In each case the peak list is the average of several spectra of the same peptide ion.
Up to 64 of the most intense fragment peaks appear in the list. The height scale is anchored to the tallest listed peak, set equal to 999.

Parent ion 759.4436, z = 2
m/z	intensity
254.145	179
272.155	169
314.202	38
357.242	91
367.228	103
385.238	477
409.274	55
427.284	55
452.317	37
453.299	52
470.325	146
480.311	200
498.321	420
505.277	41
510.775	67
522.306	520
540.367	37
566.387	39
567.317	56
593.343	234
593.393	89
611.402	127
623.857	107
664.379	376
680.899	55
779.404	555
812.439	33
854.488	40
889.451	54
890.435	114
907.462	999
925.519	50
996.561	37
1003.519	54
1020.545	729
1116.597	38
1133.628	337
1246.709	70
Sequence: ASILLIQDAAPHLR [99%]
Modified residues: none
Share of listed intensity explained: 96%
Order taken from the database: A1-I3, P11-R14
Assigned peaks:
254.145	b3-H2O+
272.155	b3+
314.202	SIL internal
357.242	a4+
367.228	b4-H2O+
385.238	b4+
427.284	SILL internal
470.325	a5+
480.311	b5-H2O+
498.321	b5+
505.277	y4-NH3+
510.775	y9++
522.306	y4+
567.317	y10++
593.343	y5+
593.393	b6-H2O+
611.402	b6+
623.857	y11++
664.379	y6+
779.404	y7+
854.488	b8+
889.451	y8-H2O+
890.435	y8-NH3+
907.462	y8+
925.519	b9+
996.561	b10+
1003.519	y9-NH3+
1020.545	y9+
1116.597	y10-NH3+
1133.628	y10+
1246.709	y11+

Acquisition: Biological source: Zea mays. Fragmentation technique: CID.